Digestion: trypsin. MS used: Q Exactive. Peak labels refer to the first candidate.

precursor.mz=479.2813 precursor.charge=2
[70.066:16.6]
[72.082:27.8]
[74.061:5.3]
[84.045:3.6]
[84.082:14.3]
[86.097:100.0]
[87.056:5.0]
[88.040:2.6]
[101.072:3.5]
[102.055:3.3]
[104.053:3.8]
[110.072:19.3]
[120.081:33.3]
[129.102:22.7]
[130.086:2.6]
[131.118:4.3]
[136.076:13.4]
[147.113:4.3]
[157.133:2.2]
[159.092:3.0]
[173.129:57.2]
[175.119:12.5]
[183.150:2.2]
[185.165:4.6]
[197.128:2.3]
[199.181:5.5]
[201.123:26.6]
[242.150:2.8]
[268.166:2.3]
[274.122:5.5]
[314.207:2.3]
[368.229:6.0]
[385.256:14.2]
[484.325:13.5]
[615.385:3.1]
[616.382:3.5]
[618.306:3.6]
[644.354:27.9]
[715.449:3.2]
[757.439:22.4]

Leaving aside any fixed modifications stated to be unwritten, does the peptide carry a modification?
Yes, the following: carbamidomethylation on C4.

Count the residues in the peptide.
Number of residues: 8.

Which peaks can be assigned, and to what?
175.119 is y1; 385.256 is y3; 484.325 is y4; 644.354 is y5; 757.439 is y6; 201.123 is b2; 314.207 is b3; 368.229 is y3-NH3; 173.129 is a2; 197.128 is internal VP; 274.122 is internal LC[+57.0215]; 70.066 is immonium P; 72.082 is immonium V; 86.097 is immonium L/I

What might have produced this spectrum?
  SLLC[+57.0215]VPLR - 99%

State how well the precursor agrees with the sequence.
The theoretical value, m/z 479.2811, yields a relative error of +0.3 ppm.

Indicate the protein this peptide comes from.
histidine kinase (asgD, Q1CWW4), residues 482 to 489.